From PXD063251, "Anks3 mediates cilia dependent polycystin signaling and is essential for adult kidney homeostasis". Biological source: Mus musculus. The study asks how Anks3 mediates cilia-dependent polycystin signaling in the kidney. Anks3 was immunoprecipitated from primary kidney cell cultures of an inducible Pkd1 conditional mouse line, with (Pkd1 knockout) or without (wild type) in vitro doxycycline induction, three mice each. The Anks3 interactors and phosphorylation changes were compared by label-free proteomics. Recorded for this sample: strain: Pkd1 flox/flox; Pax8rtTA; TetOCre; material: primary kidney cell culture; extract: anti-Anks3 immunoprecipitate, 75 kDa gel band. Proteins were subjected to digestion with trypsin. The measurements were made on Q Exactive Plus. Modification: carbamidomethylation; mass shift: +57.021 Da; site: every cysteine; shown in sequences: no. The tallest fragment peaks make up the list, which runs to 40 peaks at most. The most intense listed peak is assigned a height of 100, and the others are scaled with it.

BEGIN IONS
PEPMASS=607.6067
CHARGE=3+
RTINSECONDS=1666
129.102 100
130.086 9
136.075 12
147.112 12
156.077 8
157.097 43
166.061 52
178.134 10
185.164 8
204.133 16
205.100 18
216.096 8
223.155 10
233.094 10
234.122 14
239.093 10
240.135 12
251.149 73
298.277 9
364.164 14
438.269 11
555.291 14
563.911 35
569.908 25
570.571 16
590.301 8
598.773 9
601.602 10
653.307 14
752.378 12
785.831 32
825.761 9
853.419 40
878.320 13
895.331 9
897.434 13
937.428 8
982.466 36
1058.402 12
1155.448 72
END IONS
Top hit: IHTGEKPYQCNECGK [likely]; IHTGEKPYQCDQCGK [long shot]; LHTGEKPYECNQCGK [long shot]
Observed mass: 1819.798 Da
Assignments under the best match: y_1-H2O = 129.102; b_2 = 251.149; y_9 = 1155.448; y_13^2 = 785.831; y_14^3 = 569.908; y_2 = 204.133; y_3 = 364.164; y_1 = 147.112; imm. Y = 136.075; y_8 = 1058.402; p-H2O^3 = 601.602; a_2 = 223.155; y_7 = 895.331; y_1-NH3 = 130.086; b_10-H2O^2 = 598.773